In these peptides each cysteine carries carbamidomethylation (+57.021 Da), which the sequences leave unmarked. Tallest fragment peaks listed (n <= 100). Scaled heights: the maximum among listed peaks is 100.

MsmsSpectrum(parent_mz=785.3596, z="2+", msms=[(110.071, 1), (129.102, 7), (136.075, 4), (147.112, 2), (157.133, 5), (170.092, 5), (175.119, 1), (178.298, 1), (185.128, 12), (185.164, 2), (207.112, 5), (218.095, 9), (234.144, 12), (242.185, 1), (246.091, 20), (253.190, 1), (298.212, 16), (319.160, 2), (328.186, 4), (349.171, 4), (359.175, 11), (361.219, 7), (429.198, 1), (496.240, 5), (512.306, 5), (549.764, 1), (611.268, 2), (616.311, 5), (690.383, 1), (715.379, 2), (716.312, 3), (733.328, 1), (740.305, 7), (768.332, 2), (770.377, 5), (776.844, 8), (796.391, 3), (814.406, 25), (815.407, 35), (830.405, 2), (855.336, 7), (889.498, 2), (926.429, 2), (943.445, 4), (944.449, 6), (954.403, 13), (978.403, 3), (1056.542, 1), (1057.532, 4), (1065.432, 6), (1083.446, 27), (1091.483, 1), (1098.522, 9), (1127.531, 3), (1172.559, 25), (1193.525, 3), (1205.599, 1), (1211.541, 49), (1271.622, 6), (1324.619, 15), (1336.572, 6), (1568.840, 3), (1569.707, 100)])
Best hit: NMIKEVDEDFDSK, 99%
Mods: none | Precursor mass error: +1.2 ppm | Bonds covered: 11 of 12 | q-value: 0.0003 | Protein match: EF-hand domain-containing protein D2 (EFHD2, Q96C19) | Taxon: Homo sapiens | Stretches of unproven order: N1-M2
Peak labels: 129.102 y1-H2O, 147.112 y1, 218.095 a2, 234.144 y2, 246.091 b2, 349.171 y3, 359.175 b3, 496.240 y4, 611.268 y5, 616.311 b5, 715.379 b6, 740.305 y6, 776.844 precursor-NH3++, 830.405 b7, 855.336 y7, 954.403 y8, 1065.432 y9-H2O, 1083.446 y9, 1193.525 y10-H2O, 1211.541 y10, 1324.619 y11, 1336.572 b11, 1569.707 precursor

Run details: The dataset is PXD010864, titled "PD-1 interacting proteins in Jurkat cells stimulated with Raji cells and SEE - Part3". Source species: Homo sapiens. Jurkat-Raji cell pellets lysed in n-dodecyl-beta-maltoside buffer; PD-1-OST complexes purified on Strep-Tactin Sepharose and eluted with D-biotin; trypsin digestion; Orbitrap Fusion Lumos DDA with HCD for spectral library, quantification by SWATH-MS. Conditions of this sample: strain: Jurkat T cells with Raji B cells; material: cell lysate; extract: Strep-Tactin affinity purification of PD-1 complexes. The proteins had been digested by trypsin. Acquired on Orbitrap Fusion Lumos. Charge deconvolution was applied to those fragments whose charge was readable.